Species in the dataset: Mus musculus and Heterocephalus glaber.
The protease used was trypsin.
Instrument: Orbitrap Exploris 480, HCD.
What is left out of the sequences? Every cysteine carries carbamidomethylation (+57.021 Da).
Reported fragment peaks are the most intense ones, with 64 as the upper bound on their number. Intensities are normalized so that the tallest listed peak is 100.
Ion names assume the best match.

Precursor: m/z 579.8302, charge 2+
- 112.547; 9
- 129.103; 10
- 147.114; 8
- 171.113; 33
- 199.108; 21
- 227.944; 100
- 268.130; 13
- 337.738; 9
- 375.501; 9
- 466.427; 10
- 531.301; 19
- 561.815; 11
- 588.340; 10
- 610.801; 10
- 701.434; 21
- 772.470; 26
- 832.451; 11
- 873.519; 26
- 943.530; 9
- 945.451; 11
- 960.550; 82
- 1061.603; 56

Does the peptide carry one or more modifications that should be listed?
Negative.

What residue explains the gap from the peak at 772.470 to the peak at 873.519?
The residue mass of threonine (T) is 101.048, which matches the gap of 101.049.

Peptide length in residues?
11 residues long.

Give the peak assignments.
y_1 at 147.11, y_6 at 701.43, y_7 at 772.47, y_8 at 873.52, y_9 at 960.55, y_10 at 1061.60, y_10^2+ at 531.30, b_2 at 199.11, y_1-H2O at 129.10, y_9-NH3 at 943.53, b_3-H2O at 268.13, a_2 at 171.11

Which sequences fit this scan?
PTSTALDRVAK, 0.99